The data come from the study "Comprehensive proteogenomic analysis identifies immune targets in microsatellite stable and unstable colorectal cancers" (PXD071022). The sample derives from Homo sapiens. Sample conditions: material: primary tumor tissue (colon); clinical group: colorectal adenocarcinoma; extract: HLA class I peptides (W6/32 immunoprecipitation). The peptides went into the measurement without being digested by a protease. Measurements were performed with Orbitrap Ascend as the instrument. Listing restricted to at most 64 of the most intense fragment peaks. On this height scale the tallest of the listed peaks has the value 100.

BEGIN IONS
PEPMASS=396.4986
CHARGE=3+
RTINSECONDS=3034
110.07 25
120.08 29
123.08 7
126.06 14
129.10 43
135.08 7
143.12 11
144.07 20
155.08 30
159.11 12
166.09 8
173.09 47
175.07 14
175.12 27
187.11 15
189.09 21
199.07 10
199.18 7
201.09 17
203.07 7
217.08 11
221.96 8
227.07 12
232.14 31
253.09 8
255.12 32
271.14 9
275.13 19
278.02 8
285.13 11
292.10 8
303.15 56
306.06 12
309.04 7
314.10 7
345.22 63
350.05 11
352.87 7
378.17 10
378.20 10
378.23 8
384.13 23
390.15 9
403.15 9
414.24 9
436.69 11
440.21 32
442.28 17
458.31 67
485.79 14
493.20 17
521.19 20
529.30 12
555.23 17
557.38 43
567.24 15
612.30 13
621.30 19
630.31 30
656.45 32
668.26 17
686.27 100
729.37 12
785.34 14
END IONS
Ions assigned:
mz,ion
110.07,H immonium
120.08,F immonium
166.09,y1
173.09,a2
201.09,b2
285.13,y2-H2O
303.15,y2
384.13,internal-MDH
390.15,internal-DHH
403.15,b4
436.69,y7²⁺
440.21,y3
521.19,internal-MDHH
555.23,y4
668.26,y5-H2O
686.27,y5
785.34,y6
Rank 1: AEDSVMDHHF - 99%
Modified residues: none
Error: +2.2 ppm
Share of listed intensity explained: 35%
Bonds covered: 8 of 9
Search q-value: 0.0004
Protein: SERPINE1 mRNA-binding protein 1 (SERBP1, Q8NC51)
Location: 335-344
Probable second peptide in the scan: DTGEKVVLIGR (3+, m/z 396.23): y1 175.12, b2 217.08, y2 232.14, y3 345.22, y4 458.31, y5 557.38, b6 630.31, y6 656.45, b7 729.37